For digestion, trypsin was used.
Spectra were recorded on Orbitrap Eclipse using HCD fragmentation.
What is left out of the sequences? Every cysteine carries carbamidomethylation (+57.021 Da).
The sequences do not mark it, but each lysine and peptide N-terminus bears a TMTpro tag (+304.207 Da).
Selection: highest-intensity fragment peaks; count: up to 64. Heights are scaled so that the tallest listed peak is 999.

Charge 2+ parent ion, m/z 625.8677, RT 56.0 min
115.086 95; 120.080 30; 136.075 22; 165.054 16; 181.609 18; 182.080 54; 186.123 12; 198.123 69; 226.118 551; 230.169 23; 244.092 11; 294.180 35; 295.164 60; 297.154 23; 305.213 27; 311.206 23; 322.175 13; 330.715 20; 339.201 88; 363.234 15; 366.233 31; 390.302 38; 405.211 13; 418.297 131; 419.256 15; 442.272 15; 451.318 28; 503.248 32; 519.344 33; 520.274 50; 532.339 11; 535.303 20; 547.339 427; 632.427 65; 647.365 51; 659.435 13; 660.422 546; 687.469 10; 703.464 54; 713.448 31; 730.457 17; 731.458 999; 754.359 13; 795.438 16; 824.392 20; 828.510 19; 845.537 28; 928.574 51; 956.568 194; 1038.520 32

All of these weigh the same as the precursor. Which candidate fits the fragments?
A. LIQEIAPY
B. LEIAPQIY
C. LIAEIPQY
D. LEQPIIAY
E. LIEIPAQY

Option B: LEIAPQIY. Matched b and y ion counts: 3 for A, 9 for B, 4 for C, 3 for D and 3 for E.

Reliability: 99%
Annotated peaks:
b4 731.458
int(PQ) 226.118
b3 660.422
b2 547.339
b6 956.568
b1 418.297
int(PQI) 339.201
int(PQ-CO) 198.123
a3 632.427
y2 295.164
y1 182.080
a4 703.464
a6 928.574
y4 520.274
a1 390.302
a2 519.344
y4-NH3 503.248
b4-H2O 713.448
intact tag 305.213
int(APQ) 297.154
Y immonium 136.075
b5 828.510
y3-H2O 405.211